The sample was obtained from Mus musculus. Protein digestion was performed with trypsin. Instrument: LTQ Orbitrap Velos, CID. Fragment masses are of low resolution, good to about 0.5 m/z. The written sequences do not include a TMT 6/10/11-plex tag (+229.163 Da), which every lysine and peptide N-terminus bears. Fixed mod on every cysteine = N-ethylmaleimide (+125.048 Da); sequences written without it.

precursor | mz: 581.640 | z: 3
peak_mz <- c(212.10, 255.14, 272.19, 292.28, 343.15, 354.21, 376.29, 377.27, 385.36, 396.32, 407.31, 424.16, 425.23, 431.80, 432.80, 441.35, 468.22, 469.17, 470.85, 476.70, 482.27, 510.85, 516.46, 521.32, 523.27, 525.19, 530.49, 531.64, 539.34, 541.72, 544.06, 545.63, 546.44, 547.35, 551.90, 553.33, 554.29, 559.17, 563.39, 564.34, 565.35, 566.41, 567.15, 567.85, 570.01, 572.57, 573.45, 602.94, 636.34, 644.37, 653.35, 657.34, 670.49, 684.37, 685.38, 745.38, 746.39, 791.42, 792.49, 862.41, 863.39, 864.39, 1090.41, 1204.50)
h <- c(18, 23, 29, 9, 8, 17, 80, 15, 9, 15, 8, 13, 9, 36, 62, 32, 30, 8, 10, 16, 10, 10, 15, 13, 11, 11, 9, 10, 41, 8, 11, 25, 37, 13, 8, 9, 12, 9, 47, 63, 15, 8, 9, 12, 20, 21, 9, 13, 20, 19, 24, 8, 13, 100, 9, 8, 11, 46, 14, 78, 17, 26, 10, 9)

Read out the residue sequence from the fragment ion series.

With m/z 581.640 and charge 3+, the precursor has a neutral mass of 1741.898 Da.

In the y series, reading runs from the C-terminus and begins at water plus a proton (19.018):
y1 376.29: +357.27 = K(+229.16)
y2 539.34: +163.05 = Y
y3 653.35: +114.01 = N
The gap from the last y ion to the whole peptide (MH+) is 1089.56, which corresponds to an open gap

b series, read from the N-terminus, beginning at a proton (1.007):
b? 644.37: +643.36 = a gap that may be C(+125.05) + W, or G + K(+229.16), after taking off the terminal +229.16 (this step gives no order)
b? 791.42: +147.05 = F
b? 862.41: +70.99 = A
b? 1204.50: +342.09 = a gap that may be C(+125.05) + N, or R + W (this step gives no order)
Step from the final b ion to the whole peptide (MH+ - H2O): 520.39 = a gap that may be K(+229.16) + Y (this step gives no order)

b 862.41 plus y 653.35 differs from the neutral mass plus two protons by 228.15 = C(+125.05)

These singly charged ions give only part of the sequence: {643.36}FACNYK.

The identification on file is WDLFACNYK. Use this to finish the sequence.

643.36 = [+229.1629]-WDL (calculated 643.353)
Calculated mass 1741.890 Da; observed 1741.898 Da.

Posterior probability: 99%
Fragment matches: 376.29 -> y1; 377.27 -> y1 iso1; 396.32 -> b4 2+; 431.80 -> b5 2+; 441.35 -> y4 2+; 476.70 -> y5 2+; 521.32 -> y2-H2O; 539.34 -> y2; 602.94 -> b7 2+; 636.34 -> y3-NH3; 644.37 -> b3; 653.35 -> y3; 684.37 -> b8 2+; 791.42 -> b4; 792.49 -> b4 iso1; 862.41 -> b5; 863.39 -> b5 iso1; 864.39 -> y4-NH3; 1204.50 -> b7